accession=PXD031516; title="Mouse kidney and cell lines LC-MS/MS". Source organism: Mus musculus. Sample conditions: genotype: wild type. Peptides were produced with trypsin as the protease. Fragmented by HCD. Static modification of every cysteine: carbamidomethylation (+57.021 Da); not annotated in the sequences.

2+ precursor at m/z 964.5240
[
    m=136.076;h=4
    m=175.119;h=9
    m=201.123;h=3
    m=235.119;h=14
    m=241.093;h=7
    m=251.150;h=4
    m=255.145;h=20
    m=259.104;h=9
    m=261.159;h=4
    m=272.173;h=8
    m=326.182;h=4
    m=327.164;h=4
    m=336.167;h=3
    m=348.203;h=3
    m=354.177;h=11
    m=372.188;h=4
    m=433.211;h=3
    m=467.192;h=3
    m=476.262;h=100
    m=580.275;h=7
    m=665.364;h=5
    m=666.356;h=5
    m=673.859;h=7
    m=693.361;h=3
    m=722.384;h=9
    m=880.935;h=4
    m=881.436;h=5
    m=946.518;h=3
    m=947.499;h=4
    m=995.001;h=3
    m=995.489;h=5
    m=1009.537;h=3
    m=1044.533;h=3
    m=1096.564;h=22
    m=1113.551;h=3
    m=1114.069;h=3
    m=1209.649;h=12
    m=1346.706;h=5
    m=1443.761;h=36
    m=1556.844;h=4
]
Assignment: GNSILPHISTLESIYQR (confidence 0.90)
Modified residues: none | Calculated monoisotopic mass: 1927.0163 Da | Bond coverage: 9 of 16 | Protein match: Signal transducer and transcription activator 6 (Stat6, P52633) | Observed mass: 1927.033 Da
Peak assignments: 136.08 = Y immonium, 175.12 = y1, 241.09 = b3-H2O, 259.10 = b3, 348.20 = internal LPH, 354.18 = b4-H2O, 372.19 = b4, 666.36 = y5, 673.86 = y11^2+, 722.38 = y12^2+, 1009.54 = y8, 1096.56 = y9, 1209.65 = y10, 1346.71 = y11, 1443.76 = y12, 1556.84 = y13